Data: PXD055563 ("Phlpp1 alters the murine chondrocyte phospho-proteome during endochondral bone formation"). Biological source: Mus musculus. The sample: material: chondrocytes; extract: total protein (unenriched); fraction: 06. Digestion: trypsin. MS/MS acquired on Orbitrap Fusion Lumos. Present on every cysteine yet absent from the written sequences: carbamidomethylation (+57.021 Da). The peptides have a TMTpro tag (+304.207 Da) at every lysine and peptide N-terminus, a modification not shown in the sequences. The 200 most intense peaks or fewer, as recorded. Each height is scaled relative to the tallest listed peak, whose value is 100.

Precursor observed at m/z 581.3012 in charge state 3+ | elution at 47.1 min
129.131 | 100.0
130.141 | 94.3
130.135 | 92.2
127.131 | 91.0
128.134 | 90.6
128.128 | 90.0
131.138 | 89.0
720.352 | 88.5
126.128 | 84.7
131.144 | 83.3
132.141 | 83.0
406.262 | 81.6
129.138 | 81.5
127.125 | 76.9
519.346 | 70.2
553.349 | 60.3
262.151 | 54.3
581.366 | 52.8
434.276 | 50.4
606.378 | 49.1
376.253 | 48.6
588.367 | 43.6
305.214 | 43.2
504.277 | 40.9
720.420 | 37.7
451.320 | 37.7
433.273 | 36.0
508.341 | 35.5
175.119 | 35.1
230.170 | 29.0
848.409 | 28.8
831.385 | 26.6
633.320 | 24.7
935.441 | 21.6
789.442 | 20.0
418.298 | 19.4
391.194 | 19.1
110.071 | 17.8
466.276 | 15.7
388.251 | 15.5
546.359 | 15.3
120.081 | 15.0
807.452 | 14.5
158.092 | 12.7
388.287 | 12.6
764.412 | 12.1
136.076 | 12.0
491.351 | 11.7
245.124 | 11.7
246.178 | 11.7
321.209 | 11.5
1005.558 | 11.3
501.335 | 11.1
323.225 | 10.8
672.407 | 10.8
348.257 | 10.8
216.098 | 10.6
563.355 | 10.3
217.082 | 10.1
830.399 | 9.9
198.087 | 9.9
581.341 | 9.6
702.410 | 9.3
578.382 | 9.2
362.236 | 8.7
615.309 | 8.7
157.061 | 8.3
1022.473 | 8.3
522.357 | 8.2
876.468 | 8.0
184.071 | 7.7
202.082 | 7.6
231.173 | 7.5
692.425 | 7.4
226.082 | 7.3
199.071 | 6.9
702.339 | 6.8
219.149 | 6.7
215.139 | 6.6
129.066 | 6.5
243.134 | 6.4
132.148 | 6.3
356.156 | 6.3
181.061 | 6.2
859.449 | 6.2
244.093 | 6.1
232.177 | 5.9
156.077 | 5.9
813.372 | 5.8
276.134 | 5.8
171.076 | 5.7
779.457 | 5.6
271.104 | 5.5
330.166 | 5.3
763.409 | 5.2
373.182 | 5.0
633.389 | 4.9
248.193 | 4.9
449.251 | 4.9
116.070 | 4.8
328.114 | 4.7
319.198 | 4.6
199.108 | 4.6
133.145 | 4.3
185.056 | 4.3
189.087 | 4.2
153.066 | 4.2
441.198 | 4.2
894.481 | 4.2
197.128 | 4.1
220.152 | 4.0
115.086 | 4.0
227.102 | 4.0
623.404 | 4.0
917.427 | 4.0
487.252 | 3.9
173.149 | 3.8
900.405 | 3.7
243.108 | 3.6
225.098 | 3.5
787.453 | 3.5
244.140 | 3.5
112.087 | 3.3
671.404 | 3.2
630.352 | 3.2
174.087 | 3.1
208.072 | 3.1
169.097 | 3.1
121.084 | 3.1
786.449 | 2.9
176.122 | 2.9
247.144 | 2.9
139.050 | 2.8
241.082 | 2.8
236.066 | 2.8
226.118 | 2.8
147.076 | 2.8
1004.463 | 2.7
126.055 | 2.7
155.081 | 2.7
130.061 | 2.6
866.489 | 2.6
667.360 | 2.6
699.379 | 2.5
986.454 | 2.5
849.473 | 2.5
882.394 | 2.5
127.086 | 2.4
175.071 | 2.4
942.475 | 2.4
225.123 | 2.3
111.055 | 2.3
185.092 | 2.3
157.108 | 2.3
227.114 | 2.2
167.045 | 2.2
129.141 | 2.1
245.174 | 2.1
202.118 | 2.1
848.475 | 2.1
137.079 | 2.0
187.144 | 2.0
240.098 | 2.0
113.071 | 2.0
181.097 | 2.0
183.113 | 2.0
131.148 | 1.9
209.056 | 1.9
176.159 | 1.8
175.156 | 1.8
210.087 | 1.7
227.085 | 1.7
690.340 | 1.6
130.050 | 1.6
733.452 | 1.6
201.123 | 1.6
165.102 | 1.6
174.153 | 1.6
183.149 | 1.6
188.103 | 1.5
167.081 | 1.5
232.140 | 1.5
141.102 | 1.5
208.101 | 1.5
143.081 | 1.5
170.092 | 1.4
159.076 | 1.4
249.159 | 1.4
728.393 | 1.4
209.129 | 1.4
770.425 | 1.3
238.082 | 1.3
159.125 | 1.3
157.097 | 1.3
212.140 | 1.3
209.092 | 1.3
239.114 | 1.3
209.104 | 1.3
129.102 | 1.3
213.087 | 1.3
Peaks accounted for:
* 175.119 = y1 +R
* 262.151 = y2 +S
* 391.194 = y3 +E
* 504.277 = y4 +L
* 633.320 = y5 +E
* 720.352 = y6 +S
* 848.409 = y7 +Q
* 935.441 = y8 +S
* 1022.473 = y9 +S
* 406.262 = b1 +T
* 519.346 = b2 +L
* 606.378 = b3 +S
* 720.420 = b4 +N
* 807.452 = b5 +S
* 894.481 = b6 +S
* 157.108 = y1-H2O
* 158.092 = y1-NH3
* 244.140 = y2-H2O
* 245.124 = y2-NH3
* 373.182 = y3-H2O
* 487.252 = y4-NH3
* 615.309 = y5-H2O
* 702.339 = y6-H2O
* 830.399 = y7-H2O
* 831.385 = y7-NH3
* 917.427 = y8-H2O
* 1004.463 = y9-H2O
* 501.335 = b2-H2O
* 588.367 = b3-H2O
* 702.410 = b4-H2O
* 789.442 = b5-H2O
* 876.468 = b6-H2O
* 491.351 = a2
* 578.382 = a3
* 692.425 = a4
* 779.457 = a5
* 866.489 = a6
* 147.076 = int. SS-CO
* 157.061 = int. SS-H2O
* 174.087 = int. SN-CO
* 175.071 = int. SS
* 183.113 = int. LS-H2O
* 184.071 = int. SN-H2O
* 188.103 = int. SQ-CO
* 189.087 = int. SE-CO
* 198.087 = int. SQ-H2O
* 199.071 = int. SE-H2O
* 201.123 = int. LS
* 202.082 = int. SN
* 215.139 = int. EL-CO
* 216.098 = int. SQ
* 217.082 = int. SE
* 225.123 = int. EL-H2O
* 243.134 = int. EL
* 330.166 = int. SEL
* 112.087 = R-NH3 immonium
* 305.214 = tag ion
* 126.128 = reporter
* 127.125 = reporter
* 127.131 = reporter
* 128.128 = reporter
* 128.134 = reporter
* 129.131 = reporter
* 129.138 = reporter
* 129.141 = reporter
* 130.135 = reporter
* 130.141 = reporter
* 131.138 = reporter
* 131.144 = reporter
* 131.148 = reporter
* 132.141 = reporter
* 132.148 = reporter
* 133.145 = reporter
* 176.122 = y1 isotope
Putative peptide: TLSNSSQSELESR, probability 0.99
Modifications: only the fixed ones
Chemical formula: C64[13C]7H121N19[15N]2O29
Calculated monoisotopic mass: 1740.8815 Da
Intensity explained: 69%
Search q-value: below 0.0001
From protein: Golgin subfamily A member 5 (Golga5, Q9QYE6)
Precursor neutral mass: 1740.882 Da
Residues whose order the peaks leave open: none
Looks chimeric with: LQSSQEPEAPPPR/3 at m/z 580.65, with y4 466.276, b2 546.359, b3 633.389, y7 763.409, b5 848.475